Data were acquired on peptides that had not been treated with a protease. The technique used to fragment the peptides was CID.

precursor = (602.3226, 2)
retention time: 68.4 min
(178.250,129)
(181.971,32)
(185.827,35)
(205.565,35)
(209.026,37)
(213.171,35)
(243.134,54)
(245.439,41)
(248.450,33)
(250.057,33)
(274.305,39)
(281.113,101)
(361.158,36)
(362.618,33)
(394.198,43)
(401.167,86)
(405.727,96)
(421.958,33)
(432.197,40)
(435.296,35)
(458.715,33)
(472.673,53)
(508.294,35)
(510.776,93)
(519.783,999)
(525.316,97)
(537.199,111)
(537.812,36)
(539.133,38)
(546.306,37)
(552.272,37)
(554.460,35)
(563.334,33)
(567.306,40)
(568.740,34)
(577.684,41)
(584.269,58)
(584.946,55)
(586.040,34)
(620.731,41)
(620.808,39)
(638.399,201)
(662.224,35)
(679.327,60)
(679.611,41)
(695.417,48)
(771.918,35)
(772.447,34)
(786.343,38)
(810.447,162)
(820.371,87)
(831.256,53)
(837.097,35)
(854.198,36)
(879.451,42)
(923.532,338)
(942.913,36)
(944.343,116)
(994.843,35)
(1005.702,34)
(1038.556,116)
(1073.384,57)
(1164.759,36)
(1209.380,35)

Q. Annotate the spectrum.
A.
m/z 281.113: y2
m/z 394.198: y3
m/z 679.327: y6
m/z 879.451: y8
m/z 525.316: b5
m/z 638.399: b6
m/z 695.417: b7
m/z 810.447: b8
m/z 405.727: b8^2
m/z 923.532: b9
m/z 1038.556: b10
m/z 519.783: b10^2
m/z 508.294: b5-NH3
m/z 510.776: b10-H2O^2
m/z 401.167: internal GDLD

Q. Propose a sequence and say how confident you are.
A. APRLSIGDLDF, very high

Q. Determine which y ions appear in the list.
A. y2, y3, y6 and y8.

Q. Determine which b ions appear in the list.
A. b5, b6, b7, b8, b9 and b10.